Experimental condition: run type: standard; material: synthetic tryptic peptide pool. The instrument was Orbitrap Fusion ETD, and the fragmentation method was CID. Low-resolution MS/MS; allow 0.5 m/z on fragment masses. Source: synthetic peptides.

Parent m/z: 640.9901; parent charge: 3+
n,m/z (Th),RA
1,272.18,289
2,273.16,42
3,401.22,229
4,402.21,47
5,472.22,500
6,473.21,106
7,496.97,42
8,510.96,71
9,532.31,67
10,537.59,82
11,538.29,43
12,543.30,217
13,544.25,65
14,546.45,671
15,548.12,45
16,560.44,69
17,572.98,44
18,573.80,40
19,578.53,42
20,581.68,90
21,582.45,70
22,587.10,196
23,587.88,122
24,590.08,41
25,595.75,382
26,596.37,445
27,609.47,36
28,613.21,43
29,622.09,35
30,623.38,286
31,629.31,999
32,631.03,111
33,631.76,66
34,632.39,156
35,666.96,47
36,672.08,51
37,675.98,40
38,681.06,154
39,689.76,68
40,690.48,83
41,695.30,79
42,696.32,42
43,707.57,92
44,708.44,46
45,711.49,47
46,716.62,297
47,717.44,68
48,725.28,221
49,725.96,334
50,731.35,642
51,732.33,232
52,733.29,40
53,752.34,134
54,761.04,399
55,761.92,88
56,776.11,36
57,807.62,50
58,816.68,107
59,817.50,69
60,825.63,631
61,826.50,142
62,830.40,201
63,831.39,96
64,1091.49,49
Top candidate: VAHNQVAADNAVSTAAEPR (0.90)
Elemental formula: C79H129N27O29
Monoisotopic mass: 1919.9450 Da
Error: +1.8 ppm
Share of listed intensity explained: 55%
Bonds covered: 8 of 18
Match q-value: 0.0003
Residues whose order the peaks leave open: V1-H3, N4-N10, S13-T14, P18-R19
Assigned peaks: 272.18 y2 | 401.22 y3 | 402.21 y3+i | 472.22 y4 | 473.21 y4+i | 510.96 b10²⁺ | 532.31 b5-H2O | 543.30 y5 | 544.25 y5+i | 546.45 b11²⁺ | 595.75 b12²⁺ | 632.39 b6-NH3 | 681.06 b14-H2O²⁺ | 689.76 b14²⁺ | 725.28 b15²⁺ | 731.35 y7 | 732.33 y7+i | 752.34 b16-NH3²⁺ or b16-H2O²⁺ | 761.04 b16²⁺ | 807.62 y16²⁺ | 825.63 b17²⁺ | 830.40 y8 | 831.39 y8+i | 1091.49 b11